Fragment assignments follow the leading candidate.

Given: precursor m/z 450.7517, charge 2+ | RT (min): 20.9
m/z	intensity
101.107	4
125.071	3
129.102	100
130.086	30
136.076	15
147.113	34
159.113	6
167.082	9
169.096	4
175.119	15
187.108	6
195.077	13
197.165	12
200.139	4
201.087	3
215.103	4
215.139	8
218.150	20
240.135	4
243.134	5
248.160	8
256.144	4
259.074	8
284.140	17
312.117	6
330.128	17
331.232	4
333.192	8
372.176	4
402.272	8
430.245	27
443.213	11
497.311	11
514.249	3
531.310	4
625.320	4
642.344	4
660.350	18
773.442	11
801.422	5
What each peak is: 147.113 = y1+ +K, 333.192 = y2+ +W, 430.245 = y3+ +P, 801.422 = y6+ +DQK, 215.103 = b2+ +VD, 129.102 = y1-H2O+, 130.086 = y1-NH3+, 187.108 = a2+, 101.107 = Imm-K
Possible identities:
- VDQKPWK (98%)
Mods: none
Elemental formula: C42H65N11O11
Monoisotopic mass: 899.4865 Da
Intensity explained: 45%
Backbone bonds with an ion: 5 of 6
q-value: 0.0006
Measured neutral mass: 899.489 Da
Order not fixed by the main ion series: Q3-K4

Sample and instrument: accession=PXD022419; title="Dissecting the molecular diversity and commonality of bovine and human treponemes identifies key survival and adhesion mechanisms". Sample details: material: cell pellet. The sample was digested using trypsin. Tandem mass spectra were obtained on Q Exactive.